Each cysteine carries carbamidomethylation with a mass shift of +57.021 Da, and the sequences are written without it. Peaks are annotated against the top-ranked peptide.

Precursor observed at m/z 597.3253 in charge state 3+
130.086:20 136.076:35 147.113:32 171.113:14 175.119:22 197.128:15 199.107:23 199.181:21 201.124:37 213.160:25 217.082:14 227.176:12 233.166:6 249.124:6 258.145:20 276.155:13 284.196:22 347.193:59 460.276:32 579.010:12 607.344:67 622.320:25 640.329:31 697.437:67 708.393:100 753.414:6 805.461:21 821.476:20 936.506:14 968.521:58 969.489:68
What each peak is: no assignments
Ranked matches: none found

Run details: Proteins were proteolysed with trypsin. Note that the instrument was Q Exactive.